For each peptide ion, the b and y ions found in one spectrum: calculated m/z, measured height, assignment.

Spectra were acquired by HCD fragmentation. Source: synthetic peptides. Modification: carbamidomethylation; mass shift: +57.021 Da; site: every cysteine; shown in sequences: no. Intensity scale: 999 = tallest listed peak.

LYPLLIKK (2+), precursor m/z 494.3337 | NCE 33
147.113[110] = y1
275.208[120] = y2
277.155[120] = b2
356.260[579] = y6(2+)
388.292[90] = y3
437.792[50] = y7(2+)
501.376[170] = y4
600.376[20] = b5
614.460[110] = y5
711.513[999] = y6
874.576[30] = y7

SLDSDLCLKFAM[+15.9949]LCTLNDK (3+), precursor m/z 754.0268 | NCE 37
147.113[420] = y1
201.123[999] = b2
262.140[370] = y2
316.150[480] = b3
376.183[589] = y3
403.182[120] = b4
489.267[290] = y4
518.209[60] = b5
590.314[380] = y5
678.836[110] = y11(2+)
735.378[110] = y12(2+)
750.345[370] = y6
815.393[130] = y13(2+)
863.429[310] = y7
871.936[70] = y14(2+)
929.449[70] = y15(2+)
1010.465[130] = y8
1030.479[50] = y17(2+)
1032.503[60] = b9
1081.502[180] = y9
1228.570[250] = y10
1356.665[110] = y11

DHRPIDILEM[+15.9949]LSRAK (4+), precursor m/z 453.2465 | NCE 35
147.113[140] = y1
205.101[80] = b3(2+)
218.150[40] = y2
231.145[30] = y4(2+)
253.093[260] = b2
253.627[30] = b4(2+)
287.687[40] = y5(2+)
310.169[170] = b5(2+)
361.205[90] = y6(2+)
367.683[989] = b6(2+)
374.251[100] = y3
409.194[140] = b3
412.873[20] = b10(3+)
424.225[859] = b7(2+)
425.726[70] = y7(2+)
461.283[999] = y4
467.931[20] = y12(3+)
480.767[450] = b8(2+)
482.268[190] = y8(2+)
519.964[60] = y13(3+)
538.810[40] = y9(2+)
545.288[380] = b9(2+)
574.367[549] = y5
596.324[70] = y10(2+)
618.806[30] = b10(2+)
619.331[150] = b5
721.403[110] = y6
734.358[360] = b6
832.433[30] = b14(2+)
847.442[320] = b7
850.445[50] = y7
960.526[70] = b8
963.529[20] = y8
1089.569[20] = b9

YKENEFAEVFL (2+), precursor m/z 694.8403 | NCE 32
132.102[180] = y1
279.170[999] = y2
292.166[80] = b2
378.239[20] = y3
421.208[20] = b3
441.703[10] = b7(2+)
506.225[100] = b8(2+)
535.251[30] = b4
664.294[100] = b5
811.362[150] = b6
882.399[240] = b7
1011.442[789] = b8
1110.510[649] = b9
1257.579[80] = b10

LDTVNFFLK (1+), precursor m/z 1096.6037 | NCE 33
147.113[200] = y1
229.118[260] = b2
260.197[260] = y2
330.166[519] = b3
407.265[819] = y3
429.234[200] = b4
543.277[340] = b5
554.334[859] = y4
668.377[999] = y5
690.346[839] = b6
767.445[270] = y6
837.414[370] = b7
868.493[629] = y7
983.520[260] = y8

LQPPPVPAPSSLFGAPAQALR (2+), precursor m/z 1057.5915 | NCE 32
175.119[30] = y1
242.150[130] = b2
339.203[10] = b3
436.255[20] = b4
632.377[10] = b6
655.389[70] = y6
657.862[80] = y13(2+)
726.426[10] = y7
741.907[120] = y15(2+)
783.447[50] = y8
791.441[10] = y16(2+)
839.967[50] = y17(2+)
888.494[729] = y18(2+)
930.516[50] = y9
937.020[999] = y19(2+)
1043.600[10] = y10
1130.632[10] = y11
1314.716[100] = y13
1385.754[20] = y14
1482.806[350] = y15
1581.875[10] = y16
1678.927[80] = y17
1775.980[40] = y18
1873.033[10] = y19

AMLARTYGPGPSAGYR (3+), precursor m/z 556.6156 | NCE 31
175.119[20] = y1
203.085[100] = b2
316.169[20] = b3
325.666[130] = y6(2+)
395.204[40] = y3
402.704[70] = y8(2+)
431.214[10] = y9(2+)
466.241[60] = y4
543.307[10] = b5
553.273[100] = y5
641.320[60] = y12(2+)
644.355[20] = b6
650.326[210] = y6
676.839[350] = y13(2+)
707.347[190] = y7
733.381[999] = y14(2+)
798.901[80] = y15(2+)
804.400[60] = y8
807.418[40] = b7
861.421[60] = y9
864.440[200] = b8
1018.514[80] = b10
1024.485[10] = y10
1125.532[20] = y11

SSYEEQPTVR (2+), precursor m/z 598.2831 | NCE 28
175.071[100] = b2
175.119[70] = y1
274.187[30] = y2
338.135[100] = b3
375.235[30] = y3
429.719[20] = y7(2+)
467.177[130] = b4
472.288[999] = y4
511.251[220] = y8(2+)
554.767[20] = y9(2+)
596.220[70] = b5
600.346[400] = y5
724.278[50] = b6
729.389[619] = y6
858.432[539] = y7
1021.495[190] = y8

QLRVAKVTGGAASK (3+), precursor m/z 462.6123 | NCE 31
147.113[190] = y1
234.145[190] = y2
242.150[30] = b2
284.682[20] = b5(2+)
296.158[90] = y7(2+)
305.182[100] = y3
345.693[40] = y8(2+)
348.729[70] = b6(2+)
398.264[460] = b7(2+)
409.740[30] = y9(2+)
433.241[120] = y5
445.259[20] = y10(2+)
448.787[80] = b8(2+)
477.298[20] = b9(2+)
490.262[539] = y6
497.319[50] = b4
541.327[30] = b11(2+)
568.357[260] = b5
572.844[40] = y12(2+)
576.846[40] = b12(2+)
591.310[999] = y7
620.362[60] = b13(2+)
629.385[110] = y13(2+)
690.378[200] = y8
696.452[529] = b6
795.520[60] = b7
818.473[20] = y9

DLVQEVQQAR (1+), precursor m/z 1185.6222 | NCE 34
175.119[519] = y1
229.118[130] = b2
246.156[100] = y2
328.187[200] = b3
374.215[120] = y3
456.245[210] = b4
502.273[110] = y4
585.288[549] = b5
601.342[509] = y5
684.356[260] = b6
730.384[70] = y6
812.415[80] = b7
858.443[50] = y7
940.473[90] = b8
957.511[40] = y8
1011.511[70] = b9
1070.595[999] = y9

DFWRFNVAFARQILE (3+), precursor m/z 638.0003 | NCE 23
148.060[380] = y1
261.145[300] = y2
263.103[40] = b2
433.701[80] = b6(2+)
438.751[40] = y7(2+)
474.269[30] = y8(2+)
483.235[210] = b7(2+)
518.754[170] = b8(2+)
592.288[30] = b9(2+)
605.283[20] = b4
658.388[50] = y5
705.857[30] = b11(2+)
729.425[140] = y6
732.410[20] = y12(2+)
769.886[340] = b12(2+)
825.449[150] = y13(2+)
826.428[999] = b13(2+)
866.394[100] = b6
876.494[350] = y7
882.970[769] = b14(2+)
947.531[140] = y8
965.463[110] = b7
1036.500[80] = b8